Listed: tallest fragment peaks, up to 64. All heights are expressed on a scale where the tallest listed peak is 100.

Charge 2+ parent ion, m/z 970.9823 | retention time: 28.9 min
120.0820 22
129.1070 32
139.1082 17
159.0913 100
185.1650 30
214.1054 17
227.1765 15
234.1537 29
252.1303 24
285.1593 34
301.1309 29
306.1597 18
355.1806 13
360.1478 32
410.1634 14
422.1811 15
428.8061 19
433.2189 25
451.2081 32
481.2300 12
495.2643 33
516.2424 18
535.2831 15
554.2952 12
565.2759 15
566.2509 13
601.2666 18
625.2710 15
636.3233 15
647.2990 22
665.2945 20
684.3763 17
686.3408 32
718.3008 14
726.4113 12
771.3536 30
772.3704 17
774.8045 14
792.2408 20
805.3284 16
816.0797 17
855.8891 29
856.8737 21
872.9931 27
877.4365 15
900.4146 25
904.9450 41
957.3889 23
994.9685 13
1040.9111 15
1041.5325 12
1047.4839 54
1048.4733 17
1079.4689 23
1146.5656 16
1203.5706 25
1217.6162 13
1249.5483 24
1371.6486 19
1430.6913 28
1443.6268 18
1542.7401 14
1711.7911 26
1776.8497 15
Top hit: IVWNGPAGVFEFENFSK (0.99)
Matched intensity: 39%
Backbone bonds with an ion: 9 of 16
From protein: Phosphoglycerate kinase (411576, A0A7M7R8E3)
Position in protein: 332-348
Specificity: one end was not made by the enzyme
Stretches of unproven order: I1-W3, N4-G5, P6-A7, F12-E13, N14-F15, S16-K17
Labelled peaks: [(120.08, "imm(F)"), (159.09, "imm(W)"), (185.17, "a(2)"), (234.15, "y(2)"), (495.26, "y(4)"), (565.28, "y(9)-17(2+)"), (686.34, "y(12)(2+)"), (771.35, "y(6)"), (855.89, "y(15)-18(2+)"), (877.44, "b(9)-17"), (900.41, "y(7)"), (1041.53, "b(10)"), (1047.48, "y(8)"), (1048.47, "y(8) isotope"), (1146.57, "y(9)"), (1203.57, "y(10)"), (1371.65, "y(12)"), (1542.74, "y(14)"), (1711.79, "y(15)-17"), (1776.85, "b(16)-18")]

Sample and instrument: organism=Apis mellifera. Proteolytic enzyme: trypsin.